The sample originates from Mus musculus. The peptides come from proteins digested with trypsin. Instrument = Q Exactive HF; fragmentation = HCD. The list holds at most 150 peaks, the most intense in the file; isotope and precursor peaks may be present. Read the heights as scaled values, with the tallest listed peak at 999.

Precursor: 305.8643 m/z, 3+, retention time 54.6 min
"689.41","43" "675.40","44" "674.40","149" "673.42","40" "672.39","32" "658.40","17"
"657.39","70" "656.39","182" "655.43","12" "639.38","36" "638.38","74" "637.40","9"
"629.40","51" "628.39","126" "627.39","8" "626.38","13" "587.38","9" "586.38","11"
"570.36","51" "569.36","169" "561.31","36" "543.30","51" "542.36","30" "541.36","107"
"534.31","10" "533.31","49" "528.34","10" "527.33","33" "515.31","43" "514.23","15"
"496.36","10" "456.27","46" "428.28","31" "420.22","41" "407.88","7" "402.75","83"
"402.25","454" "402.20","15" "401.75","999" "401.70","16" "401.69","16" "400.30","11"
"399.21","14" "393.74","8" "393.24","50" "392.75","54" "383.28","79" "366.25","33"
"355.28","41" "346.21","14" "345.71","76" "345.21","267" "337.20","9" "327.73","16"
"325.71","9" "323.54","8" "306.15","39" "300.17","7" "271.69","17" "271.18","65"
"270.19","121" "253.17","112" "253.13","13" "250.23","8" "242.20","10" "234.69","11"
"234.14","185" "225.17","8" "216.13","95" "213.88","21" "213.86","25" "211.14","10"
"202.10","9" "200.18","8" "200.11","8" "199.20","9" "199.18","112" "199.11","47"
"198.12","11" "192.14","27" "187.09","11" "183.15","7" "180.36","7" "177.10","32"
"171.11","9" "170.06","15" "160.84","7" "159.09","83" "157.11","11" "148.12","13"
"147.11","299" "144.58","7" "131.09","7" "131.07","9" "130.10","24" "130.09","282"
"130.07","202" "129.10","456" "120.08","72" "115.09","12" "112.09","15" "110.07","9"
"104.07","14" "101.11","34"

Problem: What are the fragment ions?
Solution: immonium K 101.11, immonium R-NH3 112.09, y(1)-H2O 129.10, y(1)-NH3 130.09, y(1)-H2O M+1 130.10, y(1)-NH3 M+1 131.09, y(1) 147.11, y(1) M+1 148.12, immonium W 159.09, b(3)^2+ 192.14, a(2) 199.18, a(2) M+1 200.18, y(3)-NH3^2+ 202.10, y(2)-H2O 216.13, y(2) 234.14, internal IR-CO 242.20, internal IR 270.19, internal LW 300.17, y(5)^2+ 345.21, y(5)^2+ M+1 345.71, y(5)^2+ M+2 346.21, a(3) 355.28, b(3)-NH3 366.25, b(3) 383.28, y(6)-H2O^2+ 392.75, y(6)^2+ 401.75, y(6)^2+ M+1 402.25, y(6)^2+ M+2 402.75, y(3) 420.22, internal RLW 456.27, b(4) 496.36, y(4) 533.31, y(4) M+1 534.31, internal RLWS 543.30, internal IRLW 569.36, internal IRLW M+1 570.36, y(5)-NH3 672.39, y(5) 689.41

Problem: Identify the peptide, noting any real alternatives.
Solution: LIRLWSK
Assignment confidence: 99%

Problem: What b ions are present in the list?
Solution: b3 and b4.

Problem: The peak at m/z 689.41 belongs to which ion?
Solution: For m/z 689.41, the assignment is y(5): the last 5 residues (RLWSK), charge 1+.